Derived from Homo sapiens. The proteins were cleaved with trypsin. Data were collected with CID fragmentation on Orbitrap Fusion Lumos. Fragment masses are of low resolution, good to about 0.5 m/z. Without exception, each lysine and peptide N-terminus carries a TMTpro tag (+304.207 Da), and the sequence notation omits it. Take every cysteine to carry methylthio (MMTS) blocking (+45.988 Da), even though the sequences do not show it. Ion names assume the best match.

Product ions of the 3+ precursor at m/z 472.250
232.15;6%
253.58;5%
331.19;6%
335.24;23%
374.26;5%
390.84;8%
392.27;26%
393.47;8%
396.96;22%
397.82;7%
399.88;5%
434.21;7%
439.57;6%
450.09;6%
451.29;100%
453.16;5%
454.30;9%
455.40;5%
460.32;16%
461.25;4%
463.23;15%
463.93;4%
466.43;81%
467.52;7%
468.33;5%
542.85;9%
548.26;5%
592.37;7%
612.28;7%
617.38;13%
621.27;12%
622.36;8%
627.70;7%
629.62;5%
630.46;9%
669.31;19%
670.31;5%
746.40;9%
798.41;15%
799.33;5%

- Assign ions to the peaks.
  232.15 [y2 +GR], 331.19 [y3 +V], 612.28 [y6 +GSH], 669.31 [y7 +G], 335.24 [y7 2+], 798.41 [y8 +E], 399.88 [y8 2+], 463.93 [y9 2+ +Q], 392.27 [b1 +S], 617.38 [b3 +PQ], 746.40 [b4 +E], 542.85 [b8 2+], 592.37 [b9 2+ +V], 621.27 [b10 2+ +G], 451.29 [y4-NH3], 466.43 [parent-H2O 3+], 670.31 [y7 13C], 799.33 [y8 13C]

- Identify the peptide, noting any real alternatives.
  SPQEGGSHVGR
Estimated confidence: confident, 99%

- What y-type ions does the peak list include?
  y2, y3, y6, y7, y8 and y9.